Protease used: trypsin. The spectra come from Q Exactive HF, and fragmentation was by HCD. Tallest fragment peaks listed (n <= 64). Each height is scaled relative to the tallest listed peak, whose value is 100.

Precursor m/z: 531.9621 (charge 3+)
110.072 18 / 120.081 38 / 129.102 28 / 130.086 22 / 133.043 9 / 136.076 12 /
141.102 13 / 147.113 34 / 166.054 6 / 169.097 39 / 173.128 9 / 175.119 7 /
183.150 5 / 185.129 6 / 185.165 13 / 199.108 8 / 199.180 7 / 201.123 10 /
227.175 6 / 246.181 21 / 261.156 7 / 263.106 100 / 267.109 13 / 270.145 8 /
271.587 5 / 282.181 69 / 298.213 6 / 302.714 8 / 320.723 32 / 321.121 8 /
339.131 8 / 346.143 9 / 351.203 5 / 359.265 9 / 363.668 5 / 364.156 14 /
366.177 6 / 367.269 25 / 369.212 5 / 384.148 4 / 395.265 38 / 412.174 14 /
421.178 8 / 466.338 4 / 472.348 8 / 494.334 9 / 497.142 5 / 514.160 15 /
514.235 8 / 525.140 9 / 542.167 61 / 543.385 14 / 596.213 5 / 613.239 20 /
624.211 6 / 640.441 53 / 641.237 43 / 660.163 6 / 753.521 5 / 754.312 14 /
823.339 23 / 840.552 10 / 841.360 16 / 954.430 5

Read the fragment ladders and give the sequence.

The precursor's neutral mass is 1592.864 Da, given m/z 531.9621 and charge 3+.

The y-ion series, read from the C-terminus, with a start of 19.018 (water plus a proton):
y1 147.113: +128.095 = K
y2 246.181: +99.068 = V
y3 359.265: +113.084 = L/I
y4 472.348: +113.083 = L/I
y5 543.385: +71.037 = A
y6 640.441: +97.056 = P
y7 753.521: +113.080 = L/I
y8 840.552: +87.031 = S
From: last y ion; to: whole peptide (MH+); difference: 753.32 = residues not identified by this step

Here is the b series, read from the N-terminus and starting from a proton (1.007):
b(n) 542.167: +541.160 = residues not identified by this step
b(n) 641.237: +99.070 = V
b(n) 754.312: +113.075 = L/I
b(n) 841.360: +87.048 = S
b(n) 954.430: +113.070 = L/I

What the steps support is <gap 541.160>VLSLPALLVK; they leave the rest open. L stands for leucine or isoleucine, which have the same mass.

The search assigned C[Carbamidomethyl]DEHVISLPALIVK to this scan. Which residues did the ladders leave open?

- C[Carbamidomethyl]DEH: calculated 541.159, observed 541.160
The whole peptide comes to 1592.860 Da, against 1592.864 measured.

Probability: 99%
Fragment ions: internal-LPA (282.181), b(4) (542.167), y(6) (640.441), b(5) (641.237), internal-PA (169.097), internal-LPAL (395.265), y(1) (147.113), y(6)²⁺ (320.723), y(1)-H2O (129.102), b(7)-H2O (823.339), y(1)-NH3 (130.086), y(2) (246.181), a(5) (613.239), H immonium (110.072), b(7) (841.360), y(5) (543.385), b(7)-H2O²⁺ (412.174), b(6) (754.312), internal-EH (267.109), internal-PA-CO (141.102), y(8) (840.552), internal-IS (201.123), y(3) (359.265), internal-PALIV (494.334), internal-IS-CO (173.128), a(1) (133.043), y(4) (472.348), b(7)²⁺ (421.178), b(5)²⁺ (321.121), internal-LI-CO (199.180), internal-LI (227.175), internal-ALI (298.213), internal-EHV (366.177), internal-AL (185.129), b(8) (954.430), y(7) (753.521), b(4)²⁺ (271.587), internal-SLPA (369.212)